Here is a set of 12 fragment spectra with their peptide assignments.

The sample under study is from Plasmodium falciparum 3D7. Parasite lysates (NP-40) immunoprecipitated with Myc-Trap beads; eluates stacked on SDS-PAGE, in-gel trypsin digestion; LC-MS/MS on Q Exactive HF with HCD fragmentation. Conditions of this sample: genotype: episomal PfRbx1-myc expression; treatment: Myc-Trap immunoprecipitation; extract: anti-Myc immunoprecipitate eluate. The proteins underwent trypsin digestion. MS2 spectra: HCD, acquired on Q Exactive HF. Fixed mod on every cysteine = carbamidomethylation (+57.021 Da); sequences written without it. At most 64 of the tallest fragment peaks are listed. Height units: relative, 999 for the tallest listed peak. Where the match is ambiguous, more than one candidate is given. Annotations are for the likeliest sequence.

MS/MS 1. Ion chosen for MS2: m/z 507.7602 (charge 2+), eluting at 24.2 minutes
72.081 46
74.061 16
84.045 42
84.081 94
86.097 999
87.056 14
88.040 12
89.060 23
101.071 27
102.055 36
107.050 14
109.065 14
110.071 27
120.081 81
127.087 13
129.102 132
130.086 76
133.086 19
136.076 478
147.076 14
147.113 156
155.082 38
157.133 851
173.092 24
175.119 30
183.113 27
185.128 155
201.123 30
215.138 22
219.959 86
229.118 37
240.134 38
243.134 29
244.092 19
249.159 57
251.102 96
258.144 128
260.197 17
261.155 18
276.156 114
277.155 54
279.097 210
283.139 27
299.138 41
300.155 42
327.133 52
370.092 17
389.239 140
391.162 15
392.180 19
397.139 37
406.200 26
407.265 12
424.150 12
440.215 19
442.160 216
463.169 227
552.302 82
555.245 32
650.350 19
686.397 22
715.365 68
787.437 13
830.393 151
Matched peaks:
y1 +K 147.113
y2 +E 276.156
y3 +L 389.239
y4 +Y 552.302
y5 +Y 715.365
y6 +D 830.393
b2 +AL 185.128
b3 +D 300.155
y1-18 129.102
y1-17 130.086
y2-18 258.144
a2 157.133
internal-LD-28 201.123
internal-LE-28 215.138
internal-LD 229.118
internal-LE 243.134
internal-YL-28 249.159
internal-DY-28 251.102
internal-YL 277.155
internal-DY 279.097
internal-YY-28 299.138
internal-YY 327.133
internal-LDY 392.180
internal-YLE 406.200
internal-YYL 440.215
internal-DYY 442.160
internal-LDYY 555.245
imm E-18 84.045
imm K-17 84.081
imm L/I 86.097
imm D 88.040
imm E 102.055
imm Y 136.076
Call: ALDYYLEK
P(correct): 99%

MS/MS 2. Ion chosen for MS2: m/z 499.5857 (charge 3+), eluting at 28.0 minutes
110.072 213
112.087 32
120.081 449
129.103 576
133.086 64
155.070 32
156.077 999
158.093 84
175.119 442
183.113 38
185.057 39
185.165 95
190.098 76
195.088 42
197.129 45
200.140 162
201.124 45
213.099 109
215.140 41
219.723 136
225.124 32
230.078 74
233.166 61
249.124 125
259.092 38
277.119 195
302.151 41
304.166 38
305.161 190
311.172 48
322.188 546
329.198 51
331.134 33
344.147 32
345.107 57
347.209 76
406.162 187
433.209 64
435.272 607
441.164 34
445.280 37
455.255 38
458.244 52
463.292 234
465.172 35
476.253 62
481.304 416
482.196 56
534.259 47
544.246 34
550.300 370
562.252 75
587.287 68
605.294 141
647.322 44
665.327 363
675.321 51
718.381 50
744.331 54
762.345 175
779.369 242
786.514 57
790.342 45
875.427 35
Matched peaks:
y1 +R 175.119
y2 +F 322.188
y3 +L 435.272
y4 +D 550.300
y5 +D 665.327
y6 +N 779.369
y10^3+ 433.209
b2 +AK 200.140
b3 +F 347.209
b4 +E 476.253
b5 +E 605.294
b6 +L 718.381
y1-17 158.093
y2-17 305.161
y5-18 647.322
y6-17 762.345
y7-17 875.427
b2-17 183.113
b3-18 329.198
b4-18 458.244
b5-18 587.287
internal-ND 230.078
internal-FE-28 249.124
internal-EE 259.092
internal-FE 277.119
internal-DDL 344.147
internal-NDD 345.107
internal-FEE 406.162
internal-KFEE 534.259
imm R-17 112.087
imm F 120.081
Call: AKFEELNDDLFR
P(correct): 99%

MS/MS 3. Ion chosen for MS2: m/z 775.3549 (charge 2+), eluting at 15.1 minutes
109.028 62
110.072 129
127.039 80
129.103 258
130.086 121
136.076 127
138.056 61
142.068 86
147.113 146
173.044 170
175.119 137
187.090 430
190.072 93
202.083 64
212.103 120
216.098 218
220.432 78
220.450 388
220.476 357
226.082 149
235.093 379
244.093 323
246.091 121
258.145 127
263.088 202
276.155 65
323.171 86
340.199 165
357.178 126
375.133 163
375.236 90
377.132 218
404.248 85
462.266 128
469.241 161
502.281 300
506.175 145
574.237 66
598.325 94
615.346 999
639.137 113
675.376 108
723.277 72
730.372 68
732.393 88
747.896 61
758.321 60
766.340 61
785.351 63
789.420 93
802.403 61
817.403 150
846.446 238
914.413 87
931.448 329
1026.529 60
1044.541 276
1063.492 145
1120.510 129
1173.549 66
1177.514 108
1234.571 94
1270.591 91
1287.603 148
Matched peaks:
y1 +K 147.113
y2 +E 276.155
y3 +K 404.248
y5 +PN 615.346
y6 +D 730.372
y7 +S 817.403
y8 +N 931.448
y9 +L 1044.541
b2 +MM 263.088
b3 +N 377.132
b4 +E 506.175
y1-18 129.103
y1-17 130.086
y2-18 258.145
y5-17 598.325
y6-17^2+ 357.178
y8-17 914.413
y9-18 1026.529
y11-17 1270.591
a2 235.093
parent-18^2+ 766.340
internal-PNK 340.199
internal-MNE 375.133
internal-PNKE 469.241
Call: MMNELNSDPNKEK
P(correct): 99%

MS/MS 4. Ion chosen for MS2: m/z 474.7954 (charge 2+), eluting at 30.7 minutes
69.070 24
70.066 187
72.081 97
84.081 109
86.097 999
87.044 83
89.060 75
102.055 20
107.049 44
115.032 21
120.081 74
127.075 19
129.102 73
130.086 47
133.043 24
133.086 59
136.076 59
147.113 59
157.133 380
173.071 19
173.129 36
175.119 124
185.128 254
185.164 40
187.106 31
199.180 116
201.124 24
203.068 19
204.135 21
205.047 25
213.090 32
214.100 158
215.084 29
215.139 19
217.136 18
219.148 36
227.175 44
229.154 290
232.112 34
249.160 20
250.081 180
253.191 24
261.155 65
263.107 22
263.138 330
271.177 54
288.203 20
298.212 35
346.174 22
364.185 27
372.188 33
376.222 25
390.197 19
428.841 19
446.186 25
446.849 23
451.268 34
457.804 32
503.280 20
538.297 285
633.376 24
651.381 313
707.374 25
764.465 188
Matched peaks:
y1 +R 175.119
y2 +I 288.203
y3 +Y 451.268
y4 +S 538.297
y5 +L 651.381
y6 +I 764.465
b2 +AL 185.128
b3 +I 298.212
y2-17 271.177
y5-18 633.376
a2 157.133
internal-LS-28 173.129
internal-LI-28 199.180
internal-LS 201.124
internal-LI 227.175
internal-LSY-18 346.174
internal-LSY 364.185
imm L/I 86.097
imm Y 136.076
Call: ALILSYIR
P(correct): 99%

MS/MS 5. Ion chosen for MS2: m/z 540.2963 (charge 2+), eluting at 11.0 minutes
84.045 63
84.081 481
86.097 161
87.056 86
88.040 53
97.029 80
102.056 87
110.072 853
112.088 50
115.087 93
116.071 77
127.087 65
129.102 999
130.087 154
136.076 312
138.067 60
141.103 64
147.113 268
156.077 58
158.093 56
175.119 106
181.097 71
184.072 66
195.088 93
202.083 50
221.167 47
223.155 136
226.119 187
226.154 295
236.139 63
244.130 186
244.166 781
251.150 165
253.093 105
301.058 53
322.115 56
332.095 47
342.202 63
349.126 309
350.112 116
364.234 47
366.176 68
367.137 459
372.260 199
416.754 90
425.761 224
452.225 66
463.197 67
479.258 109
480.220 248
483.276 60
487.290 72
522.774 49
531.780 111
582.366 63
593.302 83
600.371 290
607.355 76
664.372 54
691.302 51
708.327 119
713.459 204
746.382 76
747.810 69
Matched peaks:
y1 +K 147.113
y2 +P 244.166
y3 +K 372.260
y4 +D 487.290
y5 +L 600.371
y6 +L 713.459
y7^2+ +H 425.761
y8^2+ +D 483.276
b3 +NDH 367.137
b4 +L 480.220
b5 +L 593.302
b6 +D 708.327
y1-18 129.102
y1-17 130.087
y2-18 226.154
y5-18 582.366
y7-18^2+ 416.754
b3-18 349.126
b3-17 350.112
b4-17 463.197
b6-17 691.302
a1 87.056
a2 202.083
a4 452.225
parent-17^2+ 531.780
internal-HL-28 223.155
internal-DK 244.130
internal-HL 251.150
internal-DH 253.093
internal-LLD 342.202
internal-HLL 364.234
internal-DHL 366.176
internal-DHLL 479.258
imm K-17 84.081
imm L/I 86.097
imm D 88.040
imm H 110.072
Call: NDHLLDKPK
P(correct): 99%

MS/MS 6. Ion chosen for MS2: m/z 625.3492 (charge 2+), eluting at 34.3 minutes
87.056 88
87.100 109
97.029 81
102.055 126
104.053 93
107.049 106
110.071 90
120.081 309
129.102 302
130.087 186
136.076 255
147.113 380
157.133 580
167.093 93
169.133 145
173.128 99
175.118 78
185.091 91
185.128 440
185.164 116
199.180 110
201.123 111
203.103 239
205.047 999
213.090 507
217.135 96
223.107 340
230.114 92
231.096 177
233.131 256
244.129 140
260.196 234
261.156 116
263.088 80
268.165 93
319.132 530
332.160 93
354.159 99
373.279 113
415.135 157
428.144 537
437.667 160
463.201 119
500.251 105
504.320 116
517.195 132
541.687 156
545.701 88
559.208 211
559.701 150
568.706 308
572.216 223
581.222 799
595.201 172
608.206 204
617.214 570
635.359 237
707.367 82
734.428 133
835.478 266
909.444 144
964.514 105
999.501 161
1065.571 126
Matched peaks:
y1 +K 147.113
y2 +L 260.196
y3 +I 373.279
y4 +M 504.320
y5 +M 635.359
y6 +V 734.428
y7 +T 835.478
y8 +E 964.514
y9 +T 1065.571
b2 +LA 185.128
y1-18 129.102
y1-17 130.087
b3-18 268.165
a2 157.133
internal-TVMM 463.201
imm E 102.055
imm M 104.053
Call: LATETVMMILK
P(correct): 99%

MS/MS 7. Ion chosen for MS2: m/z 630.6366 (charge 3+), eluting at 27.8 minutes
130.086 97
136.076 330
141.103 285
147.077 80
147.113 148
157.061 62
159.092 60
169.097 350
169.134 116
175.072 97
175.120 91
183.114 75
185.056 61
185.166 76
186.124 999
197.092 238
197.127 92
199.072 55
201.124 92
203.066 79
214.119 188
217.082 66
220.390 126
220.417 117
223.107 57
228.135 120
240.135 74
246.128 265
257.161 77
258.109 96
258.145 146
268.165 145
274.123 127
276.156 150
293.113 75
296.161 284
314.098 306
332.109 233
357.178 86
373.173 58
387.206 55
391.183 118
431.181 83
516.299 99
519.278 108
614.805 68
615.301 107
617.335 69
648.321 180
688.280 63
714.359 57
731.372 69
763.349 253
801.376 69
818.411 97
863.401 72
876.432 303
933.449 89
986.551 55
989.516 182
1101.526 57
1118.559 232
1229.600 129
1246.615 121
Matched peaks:
y1 +K 147.113
y2 +E 276.156
y3 +D 391.183
y4 +K 519.278
y5 +E 648.321
y6 +D 763.349
y7 +I 876.432
y8 +I 989.516
y9 +E 1118.559
y10 +Q 1246.615
b2 +NV 214.119
y1-17 130.086
y2-18 258.145
y3-18 373.173
y9-17 1101.526
y10-17 1229.600
y10-18^2+ 614.805
y10-17^2+ 615.301
b2-17 197.092
b15-18^2+ 863.401
a2 186.124
internal-DS-28 175.072
internal-DS-18 185.056
internal-SE-18 199.072
internal-DS 203.066
internal-SE 217.082
internal-VQ 228.135
internal-QE 258.109
internal-DSE-18 314.098
internal-DSE 332.109
internal-EVQ 357.178
internal-VDSE 431.181
Call: NVDSEVQEIIDEKDEK
P(correct): 99%

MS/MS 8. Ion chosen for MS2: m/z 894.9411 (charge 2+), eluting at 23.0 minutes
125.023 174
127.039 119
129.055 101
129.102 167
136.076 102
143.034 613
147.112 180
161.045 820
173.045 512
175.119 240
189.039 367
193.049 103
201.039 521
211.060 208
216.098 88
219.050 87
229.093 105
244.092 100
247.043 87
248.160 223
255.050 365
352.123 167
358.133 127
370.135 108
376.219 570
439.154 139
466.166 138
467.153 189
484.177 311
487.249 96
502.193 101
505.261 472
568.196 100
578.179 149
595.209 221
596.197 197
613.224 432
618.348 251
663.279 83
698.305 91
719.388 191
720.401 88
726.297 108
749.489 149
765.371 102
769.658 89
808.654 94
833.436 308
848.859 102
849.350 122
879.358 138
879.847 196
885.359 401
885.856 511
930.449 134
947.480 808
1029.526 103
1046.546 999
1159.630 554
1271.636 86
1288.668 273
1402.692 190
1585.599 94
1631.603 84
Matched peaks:
y1 +K 147.112
y2 +T 248.160
y4 +GA 376.219
y5 +E 505.261
y6 +L 618.348
y7 +T 719.388
y8 +N 833.436
y9 +N 947.480
y10 +V 1046.546
y11 +I 1159.630
y12 +E 1288.668
y1-18 129.102
y5-18 487.249
y9-17 930.449
y10-17 1029.526
y12-17 1271.636
b5-17 370.135
b6-17 484.177
b7-17 613.224
b8-17 726.297
internal-NT 216.098
internal-NN 229.093
internal-NE 244.092
internal-NNE 358.133
Call: GAGSNNEIVNNTLEGATK
P(correct): 99%

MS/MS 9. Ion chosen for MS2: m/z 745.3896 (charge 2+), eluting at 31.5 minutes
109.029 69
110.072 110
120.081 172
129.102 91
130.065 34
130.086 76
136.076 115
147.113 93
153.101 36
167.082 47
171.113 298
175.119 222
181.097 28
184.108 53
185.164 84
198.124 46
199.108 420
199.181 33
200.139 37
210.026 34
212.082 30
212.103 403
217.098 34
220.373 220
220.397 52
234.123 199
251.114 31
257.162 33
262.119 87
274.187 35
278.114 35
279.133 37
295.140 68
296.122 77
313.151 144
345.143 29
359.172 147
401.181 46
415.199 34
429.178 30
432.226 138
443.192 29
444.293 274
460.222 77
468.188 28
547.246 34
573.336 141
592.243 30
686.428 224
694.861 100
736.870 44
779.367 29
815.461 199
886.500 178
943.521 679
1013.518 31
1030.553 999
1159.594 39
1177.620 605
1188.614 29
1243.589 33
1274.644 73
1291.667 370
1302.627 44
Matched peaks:
y1 +R 175.119
y2 +V 274.187
y4 +GL 444.293
y5 +E 573.336
y7 +EI 815.461
y8 +A 886.500
y9 +G 943.521
y10 +S 1030.553
y11 +F 1177.620
y12 +N 1291.667
y13^2+ +P 694.861
b2 +TP 199.108
b3 +N 313.151
b4 +F 460.222
b5 +S 547.246
y2-17 257.162
y10-17 1013.518
y12-17 1274.644
b2-18 181.097
b3-18 295.140
b3-17 296.122
b4-17 443.192
a2 171.113
a4 432.226
parent-17^2+ 736.870
internal-PN-28 184.108
internal-PN 212.103
internal-NF-28 234.123
internal-NF 262.119
internal-SGAE 345.143
internal-PNF 359.172
imm F 120.081
Call: TPNFSGAEIEGLVR
P(correct): 99%

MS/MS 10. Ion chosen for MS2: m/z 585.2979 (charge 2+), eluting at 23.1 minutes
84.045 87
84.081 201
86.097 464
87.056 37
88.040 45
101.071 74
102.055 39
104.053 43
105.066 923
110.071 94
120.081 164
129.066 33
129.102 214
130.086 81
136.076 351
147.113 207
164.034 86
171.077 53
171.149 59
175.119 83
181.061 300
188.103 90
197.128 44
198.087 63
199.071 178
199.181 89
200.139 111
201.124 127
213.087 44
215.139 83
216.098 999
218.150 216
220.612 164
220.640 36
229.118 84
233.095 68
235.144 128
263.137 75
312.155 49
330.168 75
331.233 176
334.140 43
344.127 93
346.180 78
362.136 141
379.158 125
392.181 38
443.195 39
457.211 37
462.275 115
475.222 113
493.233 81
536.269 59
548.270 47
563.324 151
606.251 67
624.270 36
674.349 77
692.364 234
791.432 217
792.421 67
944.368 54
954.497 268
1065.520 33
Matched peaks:
y1 +K 147.113
y2 +A 218.150
y3 +L 331.233
y4 +M 462.275
y5 +T 563.324
y6 +E 692.364
y7 +V 791.432
y8 +Y 954.497
b2 +SQ 216.098
b3 +Y 379.158
y1-18 129.102
y1-17 130.086
y2-18 200.139
y2-17 201.124
y6-18 674.349
y9-17 1065.520
b2-18 198.087
b2-17 199.071
b3-17 362.136
a2 188.103
internal-VE 229.118
internal-TM 233.095
internal-YV-28 235.144
internal-YV 263.137
internal-VET-18 312.155
internal-VET 330.168
internal-TML 346.180
internal-YVE 392.181
internal-ETML 475.222
internal-YVET 493.233
imm E-18 84.045
imm K-17 84.081
imm L/I 86.097
imm Q 101.071
imm E 102.055
imm M 104.053
imm Y 136.076
Call: SQYVETMLAK
P(correct): 99%

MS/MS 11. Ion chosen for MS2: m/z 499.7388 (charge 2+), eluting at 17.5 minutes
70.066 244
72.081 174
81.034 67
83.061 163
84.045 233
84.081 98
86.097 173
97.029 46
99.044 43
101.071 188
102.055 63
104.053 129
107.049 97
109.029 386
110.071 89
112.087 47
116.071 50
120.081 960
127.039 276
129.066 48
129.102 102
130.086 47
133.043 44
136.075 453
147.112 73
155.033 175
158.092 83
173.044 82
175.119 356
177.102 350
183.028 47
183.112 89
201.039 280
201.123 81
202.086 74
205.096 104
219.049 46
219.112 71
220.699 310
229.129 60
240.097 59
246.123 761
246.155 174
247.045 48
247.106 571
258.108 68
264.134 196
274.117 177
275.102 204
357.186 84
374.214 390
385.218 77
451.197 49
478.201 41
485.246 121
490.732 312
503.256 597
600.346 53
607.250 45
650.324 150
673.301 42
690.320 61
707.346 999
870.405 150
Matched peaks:
y1 +R 175.119
y2 +A 246.155
y3 +Q 374.214
y4 +E 503.256
y5 +F 650.324
y6 +G 707.346
y7 +Y 870.405
y1-17 158.092
y2-17 229.129
y3-17 357.186
y4-18 485.246
y6-17 690.320
b2-18 274.117
b2-17 275.102
b5-18 607.250
a1 101.071
a2 264.134
parent-18^2+ 490.732
internal-GF-28 177.102
internal-GF 205.096
internal-EQ-18 240.097
internal-EQ 258.108
imm E-18 84.045
imm E 102.055
imm R-17 112.087
imm F 120.081
imm Y 136.075
Call: QYGFEQAR
P(correct): 99%

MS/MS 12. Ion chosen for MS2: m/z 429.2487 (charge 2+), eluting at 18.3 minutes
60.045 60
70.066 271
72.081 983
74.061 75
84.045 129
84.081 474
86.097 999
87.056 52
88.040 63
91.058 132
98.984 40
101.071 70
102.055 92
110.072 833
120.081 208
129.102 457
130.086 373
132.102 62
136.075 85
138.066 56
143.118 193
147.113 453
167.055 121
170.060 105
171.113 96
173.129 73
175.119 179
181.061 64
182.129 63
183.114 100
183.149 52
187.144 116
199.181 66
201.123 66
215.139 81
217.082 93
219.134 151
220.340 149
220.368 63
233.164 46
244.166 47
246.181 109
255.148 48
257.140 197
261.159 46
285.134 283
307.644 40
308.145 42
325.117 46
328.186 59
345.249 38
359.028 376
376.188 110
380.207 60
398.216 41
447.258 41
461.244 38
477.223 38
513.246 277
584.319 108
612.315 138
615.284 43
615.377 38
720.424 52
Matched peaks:
y1 +K 147.113
y2 +V 246.181
y3 +V 345.249
y6 +FID 720.424
b2 +HF 285.134
b3 +I 398.216
b4 +D 513.246
b5 +V 612.315
y1-18 129.102
y1-17 130.086
b3-18 380.207
a2 257.140
a5 584.319
internal-FI-28 233.164
internal-FI 261.159
internal-IDV 328.186
internal-FID 376.188
imm V 72.081
imm K-17 84.081
imm L/I 86.097
imm D 88.040
imm H 110.072
imm F 120.081
Call: HFIDVVK
P(correct): 99%